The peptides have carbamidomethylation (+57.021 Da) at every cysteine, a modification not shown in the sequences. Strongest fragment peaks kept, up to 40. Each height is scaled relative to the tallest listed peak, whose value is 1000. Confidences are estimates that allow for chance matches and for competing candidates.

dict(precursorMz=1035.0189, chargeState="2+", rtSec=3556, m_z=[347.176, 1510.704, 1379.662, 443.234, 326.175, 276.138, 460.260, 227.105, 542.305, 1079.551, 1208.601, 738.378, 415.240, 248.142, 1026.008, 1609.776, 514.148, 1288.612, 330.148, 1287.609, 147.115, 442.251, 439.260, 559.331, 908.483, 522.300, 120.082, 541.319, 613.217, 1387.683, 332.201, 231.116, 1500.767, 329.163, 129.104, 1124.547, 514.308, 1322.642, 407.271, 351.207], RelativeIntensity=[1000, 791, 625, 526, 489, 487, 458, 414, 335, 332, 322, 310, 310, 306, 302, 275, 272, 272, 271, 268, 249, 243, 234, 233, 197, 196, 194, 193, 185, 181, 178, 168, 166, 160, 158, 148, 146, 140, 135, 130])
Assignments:
y1	147.115
y3	407.271
y4	522.300
y6	738.378
y8	908.483
y10	1079.551
y11	1208.601
y12	1322.642
y13	1379.662
y14	1510.704
y15	1609.776
b2	276.138
b3	347.176
b4	460.260
b5	559.331
y1-H2O	129.104
b3-H2O	329.163
b3-NH3	330.148
b4-H2O	442.251
b4-NH3	443.234
b5-H2O	541.319
b5-NH3	542.305
a2	248.142
precursor-H2O 2+	1026.008
int. FAL	332.201
int. ALVM	415.240
imm F	120.082
Peptide: QFALVMGNEGNGLSEDFLK
Confidence in the match: 0.99
Formula: C91H141N23O30S | Calculated mass: 2067.9935 Da | Precursor mass error: +14.4 ppm | Intensity explained: 74% | Bond coverage: 13 of 18 | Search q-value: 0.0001 | Protein's organism: Carnobacterium maltaromaticum | Observed mass: 2068.023 Da | Order taken from the database: Q1-F2, G10-N11, G12-L13, S14-E15, F17-L18

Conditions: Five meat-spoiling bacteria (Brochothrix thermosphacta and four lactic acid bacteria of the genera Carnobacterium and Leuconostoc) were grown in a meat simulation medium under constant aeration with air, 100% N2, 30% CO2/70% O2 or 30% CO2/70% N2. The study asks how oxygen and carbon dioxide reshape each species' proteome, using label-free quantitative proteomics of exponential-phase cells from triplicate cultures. Sample details: material: bacterial cells; medium: meat simulation medium; time: exponential growth phase. Peptides were generated by digestion with trypsin. Recorded with HCD fragmentation (instrument: Q Exactive HF-X).